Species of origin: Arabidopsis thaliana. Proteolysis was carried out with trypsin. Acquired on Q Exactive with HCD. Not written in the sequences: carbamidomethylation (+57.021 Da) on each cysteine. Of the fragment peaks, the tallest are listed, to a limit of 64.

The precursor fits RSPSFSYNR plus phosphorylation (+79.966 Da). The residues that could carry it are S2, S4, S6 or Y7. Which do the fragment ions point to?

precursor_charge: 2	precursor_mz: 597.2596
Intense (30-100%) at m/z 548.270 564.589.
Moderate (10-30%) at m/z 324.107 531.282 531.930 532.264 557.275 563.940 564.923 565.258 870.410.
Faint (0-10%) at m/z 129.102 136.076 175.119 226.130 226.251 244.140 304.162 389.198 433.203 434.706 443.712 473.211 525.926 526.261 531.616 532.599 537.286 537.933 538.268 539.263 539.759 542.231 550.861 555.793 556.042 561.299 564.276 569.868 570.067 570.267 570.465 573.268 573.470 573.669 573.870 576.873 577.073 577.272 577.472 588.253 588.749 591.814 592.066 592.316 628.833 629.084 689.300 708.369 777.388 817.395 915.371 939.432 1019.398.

b2 at 324.107 and y7 at 870.410 will fit S2 but will not fit S4. Modification at S2 explains b2 at 324.107 and y7 at 870.410; modification at S6 does not. b2 at 324.107 and y7 at 870.410: consistent with S2, not with Y7. The residue carrying it is S2: RS[Phospho]PSFSYNR.

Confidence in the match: 98%
Peak labels: imm. Y at 136.076; y1 at 175.119; b2-H3PO4 at 226.130; b2 at 324.107; precursor-H3PO4++ at 548.270; precursor-H2O++ at 588.253; precursor-NH3++ at 588.749; y7 at 870.410; y8-H3PO4 at 939.432; b8 at 1019.398